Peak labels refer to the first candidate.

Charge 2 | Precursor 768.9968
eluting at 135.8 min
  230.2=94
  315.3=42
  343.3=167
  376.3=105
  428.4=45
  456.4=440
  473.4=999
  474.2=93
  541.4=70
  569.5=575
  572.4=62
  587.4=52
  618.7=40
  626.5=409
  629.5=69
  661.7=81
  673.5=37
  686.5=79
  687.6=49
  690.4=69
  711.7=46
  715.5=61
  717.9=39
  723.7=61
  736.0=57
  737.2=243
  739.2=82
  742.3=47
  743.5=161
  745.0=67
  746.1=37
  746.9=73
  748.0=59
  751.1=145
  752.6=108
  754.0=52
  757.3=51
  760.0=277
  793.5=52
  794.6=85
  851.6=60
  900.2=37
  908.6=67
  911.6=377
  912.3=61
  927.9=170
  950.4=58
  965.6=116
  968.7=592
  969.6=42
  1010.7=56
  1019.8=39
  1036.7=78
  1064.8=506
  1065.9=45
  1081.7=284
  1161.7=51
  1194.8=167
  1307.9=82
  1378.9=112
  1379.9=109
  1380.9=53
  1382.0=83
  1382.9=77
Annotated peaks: y1 376.3; y2 473.4; y3 572.4; y4 629.5; y5 686.5; y6 743.5; y8 911.6; y9 968.7; y10 1081.7; y11 1194.8; b1 343.3; b2 456.4; b3 569.5; b4 626.5; b5 723.7; b6 794.6; b7 851.6; b8 908.6; b9 965.6; b10 1064.8; b11 1161.7; a1 315.3; a2 428.4; a10 1036.7; precursor-H2O(2+) 760.0; y2+i 474.2; y9+i 969.6; b10+i 1065.9
Match: (tmt)-LLLGPAGGGVPK(tmt) 99%
Mods: a TMT 6/10/11-plex tag on the N-terminus and a TMT 6/10/11-plex tag on K12 | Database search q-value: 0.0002 | Protein match: Flt3-interacting zinc finger protein 1 (FIZ1, Q96SL8) | Species: Homo sapiens

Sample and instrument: Material from Homo sapiens was analysed. Recorded for this sample: run type: fraction series; strain: Jurkat; material: cells; health: T-cell acute lymphoblastic leukemia cell line; time: 4 hours; tmt channels: vehicle (DMSO) x3, ALV1 1 µM, ALV2 1 µM; fraction: 16. For digestion, trypsin was used. The measurements used Orbitrap Fusion Lumos as the mass spectrometer and CID for fragmentation. Expect fragment mass errors of up to 0.5 m/z.